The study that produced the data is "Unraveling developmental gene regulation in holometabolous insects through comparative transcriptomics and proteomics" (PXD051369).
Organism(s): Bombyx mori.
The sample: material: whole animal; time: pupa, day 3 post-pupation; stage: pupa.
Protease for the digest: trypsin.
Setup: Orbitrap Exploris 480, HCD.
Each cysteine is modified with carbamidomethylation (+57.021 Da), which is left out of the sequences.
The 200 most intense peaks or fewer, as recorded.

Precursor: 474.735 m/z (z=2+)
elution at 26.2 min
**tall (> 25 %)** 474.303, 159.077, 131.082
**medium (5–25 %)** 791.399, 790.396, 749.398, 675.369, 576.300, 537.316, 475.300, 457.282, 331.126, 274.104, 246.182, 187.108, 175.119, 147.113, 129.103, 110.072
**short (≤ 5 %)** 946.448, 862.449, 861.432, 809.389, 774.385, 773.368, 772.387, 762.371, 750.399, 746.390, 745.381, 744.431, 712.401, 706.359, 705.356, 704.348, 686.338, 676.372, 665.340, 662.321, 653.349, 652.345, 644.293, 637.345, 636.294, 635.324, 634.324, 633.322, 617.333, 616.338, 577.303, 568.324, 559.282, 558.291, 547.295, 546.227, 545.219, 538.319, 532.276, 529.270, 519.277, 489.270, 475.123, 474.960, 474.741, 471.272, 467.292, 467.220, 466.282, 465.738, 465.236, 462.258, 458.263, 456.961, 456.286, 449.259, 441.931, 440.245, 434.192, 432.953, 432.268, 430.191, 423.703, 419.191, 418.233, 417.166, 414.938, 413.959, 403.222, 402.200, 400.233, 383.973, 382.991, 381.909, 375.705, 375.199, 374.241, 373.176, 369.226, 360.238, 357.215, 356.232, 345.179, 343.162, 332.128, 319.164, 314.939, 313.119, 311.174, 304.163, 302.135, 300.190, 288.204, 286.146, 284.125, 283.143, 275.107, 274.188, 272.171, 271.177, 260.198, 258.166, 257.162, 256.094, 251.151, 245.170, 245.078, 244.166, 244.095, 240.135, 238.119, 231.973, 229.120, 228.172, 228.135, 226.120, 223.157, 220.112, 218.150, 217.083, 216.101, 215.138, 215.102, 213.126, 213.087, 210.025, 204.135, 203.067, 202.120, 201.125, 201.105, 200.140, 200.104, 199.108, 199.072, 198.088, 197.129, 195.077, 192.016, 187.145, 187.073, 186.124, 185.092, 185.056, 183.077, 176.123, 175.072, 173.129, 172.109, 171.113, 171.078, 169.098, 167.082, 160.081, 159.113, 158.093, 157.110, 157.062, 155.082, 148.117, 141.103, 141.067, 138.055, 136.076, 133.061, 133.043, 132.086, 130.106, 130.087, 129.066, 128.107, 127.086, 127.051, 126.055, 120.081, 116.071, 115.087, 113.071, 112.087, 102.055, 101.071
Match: SADVSDQVK
Match probability: 99%
Molecular formula: C38H65N11O17 | Bonds covered: 8 of 8 | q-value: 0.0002 | Precursor neutral mass: 947.455 Da
Peak identities: 147.113 -> y1; 246.182 -> y2; 374.241 -> y3; 489.270 -> y4; 576.300 -> y5; 675.369 -> y6; 790.396 -> y7; 861.432 -> y8; 159.077 -> b2; 274.104 -> b3; 373.176 -> b4; 129.103 -> y1-18; 130.087 -> y1-17; 228.172 -> y2-18; 356.232 -> y3-18; 357.215 -> y3-17; 558.291 -> y5-18; 772.387 -> y7-18; 773.368 -> y7-17; 141.067 -> b2-18; 256.094 -> b3-18; 131.082 -> a2; 345.179 -> a4; 159.113 -> internal VS-28; 169.098 -> internal VS-18; 175.072 -> internal SD-28; 185.056 -> internal SD-18; 187.073 -> internal AD; 187.108 -> internal VS; 200.140 -> internal QV-28; 203.067 -> internal SD; 215.102 -> internal DV; 216.101 -> internal DQ-28; 228.135 -> internal QV; 244.095 -> internal DQ; 284.125 -> internal DVS-18; 302.135 -> internal DVS; 331.126 -> internal SDQ; 343.162 -> internal DQV; 417.166 -> internal DVSD; 101.071 -> immonium Q; 130.106 -> y1-18+i; 132.086 -> a2+i; 148.117 -> y1+i; 160.081 -> b2+i; 275.107 -> b3+i; 332.128 -> internal SDQ+i; 577.303 -> y5+i; 676.372 -> y6+i; 791.399 -> y7+i